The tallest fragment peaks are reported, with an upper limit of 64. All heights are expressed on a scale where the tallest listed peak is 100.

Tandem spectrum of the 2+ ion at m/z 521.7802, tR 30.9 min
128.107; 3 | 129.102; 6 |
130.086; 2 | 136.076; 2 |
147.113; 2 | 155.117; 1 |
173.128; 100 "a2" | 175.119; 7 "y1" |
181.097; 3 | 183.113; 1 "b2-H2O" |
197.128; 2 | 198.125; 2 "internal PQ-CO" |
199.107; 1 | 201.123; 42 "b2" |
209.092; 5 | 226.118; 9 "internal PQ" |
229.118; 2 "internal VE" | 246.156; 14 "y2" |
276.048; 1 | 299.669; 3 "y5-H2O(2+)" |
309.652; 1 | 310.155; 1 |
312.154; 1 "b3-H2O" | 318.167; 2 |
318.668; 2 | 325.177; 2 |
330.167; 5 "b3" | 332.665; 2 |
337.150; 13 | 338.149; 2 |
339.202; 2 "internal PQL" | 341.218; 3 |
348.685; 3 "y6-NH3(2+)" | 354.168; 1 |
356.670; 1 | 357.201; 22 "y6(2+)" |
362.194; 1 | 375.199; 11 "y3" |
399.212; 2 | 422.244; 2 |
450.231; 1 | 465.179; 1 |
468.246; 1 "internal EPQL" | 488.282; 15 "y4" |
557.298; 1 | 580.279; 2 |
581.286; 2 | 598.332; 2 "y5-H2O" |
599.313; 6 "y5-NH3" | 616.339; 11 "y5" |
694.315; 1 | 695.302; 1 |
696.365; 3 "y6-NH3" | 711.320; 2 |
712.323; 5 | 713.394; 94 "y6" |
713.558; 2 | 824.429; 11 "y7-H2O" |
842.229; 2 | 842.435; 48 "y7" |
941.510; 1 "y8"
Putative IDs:
  TVEPQLEAR: high
Formula: C44H75N13O16; Precursor mass error: +0.4 ppm; Share of listed intensity explained: 83%; Cleavages seen: 8 of 8; From protein: Filamin-A (FLNA, P21333); Location: 429-437; Taxon: Homo sapiens; Observed mass: 1041.546 Da; Termini: one end was not made by the enzyme; Order not shown by the fragments: none

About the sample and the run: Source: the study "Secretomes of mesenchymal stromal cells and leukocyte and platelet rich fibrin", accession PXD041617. Sample: Homo sapiens. Recorded for this sample: material: L-PRF conditioned medium; extract: conditioned medium, 3 kDa ultrafiltration. Digested with trypsin. Recorded with HCD fragmentation (instrument: LTQ Orbitrap Elite).